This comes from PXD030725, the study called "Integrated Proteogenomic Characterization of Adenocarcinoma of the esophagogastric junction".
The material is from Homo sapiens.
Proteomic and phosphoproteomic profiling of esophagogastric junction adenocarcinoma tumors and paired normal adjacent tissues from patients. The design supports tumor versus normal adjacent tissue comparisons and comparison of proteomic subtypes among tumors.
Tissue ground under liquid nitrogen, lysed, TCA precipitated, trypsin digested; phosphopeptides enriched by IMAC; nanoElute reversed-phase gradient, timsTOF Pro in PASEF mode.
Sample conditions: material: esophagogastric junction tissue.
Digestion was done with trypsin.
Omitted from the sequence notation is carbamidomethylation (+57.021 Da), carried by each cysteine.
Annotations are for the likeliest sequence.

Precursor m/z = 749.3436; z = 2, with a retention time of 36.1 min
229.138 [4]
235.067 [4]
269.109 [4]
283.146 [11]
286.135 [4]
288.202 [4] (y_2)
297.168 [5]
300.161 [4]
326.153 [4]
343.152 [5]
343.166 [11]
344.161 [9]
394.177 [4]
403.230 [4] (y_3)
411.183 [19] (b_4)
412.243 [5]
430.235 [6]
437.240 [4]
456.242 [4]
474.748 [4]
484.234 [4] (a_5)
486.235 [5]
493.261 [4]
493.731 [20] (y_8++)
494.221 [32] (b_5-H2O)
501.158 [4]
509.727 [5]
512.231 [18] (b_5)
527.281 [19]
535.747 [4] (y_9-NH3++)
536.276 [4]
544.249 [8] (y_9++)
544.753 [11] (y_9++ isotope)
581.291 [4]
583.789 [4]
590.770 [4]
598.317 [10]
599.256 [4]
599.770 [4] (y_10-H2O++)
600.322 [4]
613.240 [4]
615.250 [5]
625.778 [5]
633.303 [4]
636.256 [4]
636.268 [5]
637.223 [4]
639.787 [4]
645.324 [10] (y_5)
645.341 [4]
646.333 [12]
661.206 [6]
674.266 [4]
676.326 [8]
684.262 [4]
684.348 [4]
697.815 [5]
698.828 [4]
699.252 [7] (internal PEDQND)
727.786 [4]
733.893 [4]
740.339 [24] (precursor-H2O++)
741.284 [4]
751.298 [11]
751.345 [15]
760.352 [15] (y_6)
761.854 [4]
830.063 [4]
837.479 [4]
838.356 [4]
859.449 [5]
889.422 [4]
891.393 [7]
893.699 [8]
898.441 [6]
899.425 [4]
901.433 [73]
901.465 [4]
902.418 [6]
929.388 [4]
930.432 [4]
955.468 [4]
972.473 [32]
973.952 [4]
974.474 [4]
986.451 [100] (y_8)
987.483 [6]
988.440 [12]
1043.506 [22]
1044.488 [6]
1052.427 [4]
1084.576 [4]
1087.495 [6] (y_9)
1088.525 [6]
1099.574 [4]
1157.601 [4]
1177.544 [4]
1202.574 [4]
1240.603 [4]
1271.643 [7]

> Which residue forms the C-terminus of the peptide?
Arginine (R).

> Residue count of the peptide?
Residue count: 13.

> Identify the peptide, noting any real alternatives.
(pyro)-QGIETPEDQNDLR - 0.99
Probably co-isolated: NLDLAAPTAEEAQR (2+), giving b_4 456.242, b_5 527.281, b_6 598.317, y_8 901.433, y_9 972.473, y_10 1043.506